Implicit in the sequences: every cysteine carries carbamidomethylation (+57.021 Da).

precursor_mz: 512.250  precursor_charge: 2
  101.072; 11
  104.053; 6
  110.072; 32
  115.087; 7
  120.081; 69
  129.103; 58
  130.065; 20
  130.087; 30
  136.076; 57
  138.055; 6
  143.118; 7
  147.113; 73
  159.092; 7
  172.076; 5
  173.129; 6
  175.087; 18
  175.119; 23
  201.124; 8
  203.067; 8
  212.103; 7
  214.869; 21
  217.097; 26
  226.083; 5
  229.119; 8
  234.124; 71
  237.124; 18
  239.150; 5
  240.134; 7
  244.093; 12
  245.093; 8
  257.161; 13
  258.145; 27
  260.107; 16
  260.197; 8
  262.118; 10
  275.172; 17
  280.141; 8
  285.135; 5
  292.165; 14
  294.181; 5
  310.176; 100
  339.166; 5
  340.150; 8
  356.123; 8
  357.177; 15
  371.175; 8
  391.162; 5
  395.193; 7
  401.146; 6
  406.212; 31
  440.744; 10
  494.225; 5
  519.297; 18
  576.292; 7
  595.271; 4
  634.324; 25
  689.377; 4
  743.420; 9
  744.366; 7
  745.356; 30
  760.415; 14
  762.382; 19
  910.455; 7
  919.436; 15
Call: NFQDIMQK - 0.99
Modified residues: none | Molecular formula: C44H70N12O14S | Matched intensity: 48% | Backbone bonds with an ion: 6 of 7 | Protein match: 5-aminolevulinate synthase, non-specific, mitochondrial (ALAS1, P13196) | Position in protein: 169-176 | Measured neutral mass: 1022.485 Da | Order not fixed by the main ion series: N1-F2
Ion assignments:
m/z 101.072: immonium Q
m/z 104.053: immonium M
m/z 120.081: immonium F
m/z 129.103: y1-H2O+
m/z 130.087: y1-NH3+
m/z 147.113: y1+
m/z 234.124: a2+
m/z 245.093: b2-NH3+
m/z 257.161: y2-H2O+
m/z 258.145: y2-NH3+
m/z 262.118: b2+
m/z 275.172: y2+
m/z 357.177: internal QDI
m/z 391.162: internal FQD
m/z 406.212: y3+
m/z 519.297: y4+
m/z 634.324: y5+
m/z 744.366: y6-H2O+
m/z 745.356: y6-NH3+
m/z 762.382: y6+

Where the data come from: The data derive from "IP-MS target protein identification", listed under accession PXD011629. Proteins were proteolysed with trypsin. Fragmentation by HCD.